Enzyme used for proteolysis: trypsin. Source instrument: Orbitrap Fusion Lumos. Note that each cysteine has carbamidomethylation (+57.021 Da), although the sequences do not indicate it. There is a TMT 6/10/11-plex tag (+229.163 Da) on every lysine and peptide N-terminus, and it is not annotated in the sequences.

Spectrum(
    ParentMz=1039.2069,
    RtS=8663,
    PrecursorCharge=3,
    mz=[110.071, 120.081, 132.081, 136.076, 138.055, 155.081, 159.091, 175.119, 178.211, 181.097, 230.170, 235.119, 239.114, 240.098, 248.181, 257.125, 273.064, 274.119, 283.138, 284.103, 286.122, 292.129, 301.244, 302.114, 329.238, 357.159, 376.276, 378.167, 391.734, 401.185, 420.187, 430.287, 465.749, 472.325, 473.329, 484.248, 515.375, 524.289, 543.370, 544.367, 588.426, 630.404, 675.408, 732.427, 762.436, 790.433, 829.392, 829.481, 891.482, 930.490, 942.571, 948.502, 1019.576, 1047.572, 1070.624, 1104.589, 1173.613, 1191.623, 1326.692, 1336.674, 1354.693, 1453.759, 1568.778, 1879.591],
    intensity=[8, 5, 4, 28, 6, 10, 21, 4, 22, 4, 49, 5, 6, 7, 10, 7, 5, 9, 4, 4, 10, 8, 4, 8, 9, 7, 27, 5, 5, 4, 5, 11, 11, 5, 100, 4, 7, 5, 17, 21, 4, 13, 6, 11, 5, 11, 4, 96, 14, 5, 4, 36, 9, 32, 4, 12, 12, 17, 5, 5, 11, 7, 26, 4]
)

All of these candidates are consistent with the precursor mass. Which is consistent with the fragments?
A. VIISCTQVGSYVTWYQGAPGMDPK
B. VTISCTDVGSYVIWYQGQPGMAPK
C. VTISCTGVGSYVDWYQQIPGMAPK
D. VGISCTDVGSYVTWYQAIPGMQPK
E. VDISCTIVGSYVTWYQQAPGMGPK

Selected: C, VTISCTGVGSYVDWYQQIPGMAPK.

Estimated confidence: high
Matched peaks:
* 473.329 = y2
* 829.481 = y6
* 230.170 = intact tag
* 948.502 = b7
* 1047.572 = b8
* 136.076 = Y immonium
* 376.276 = y1
* 1568.778 = b13
* 544.367 = y3
* 159.091 = W immonium
* 1191.623 = b10
* 543.370 = b3
* 891.482 = b6
* 630.404 = b4
* 1104.589 = b9
* 1173.613 = b10-18
* 1354.693 = b11
* 430.287 = b2
* 732.427 = y5
* 790.433 = b5
* 286.122 = PGM internal
* 155.081 = PG internal
* 1019.576 = a8
* 329.238 = b1
* 274.119 = DW-28 internal
* 302.114 = DW internal
* 292.129 = YQ internal
* 257.125 = QQ internal
* 1453.759 = b12
* 515.375 = a3
* 357.159 = PGMA internal
* 675.408 = y4
* 1326.692 = a11
* 420.187 = YQQ internal
* 1336.674 = b11-18
* 762.436 = a5
* 378.167 = YVD internal
* 930.490 = b7-18
* 1070.624 = y8
* 301.244 = a1
* 401.185 = VDW internal
* 942.571 = y7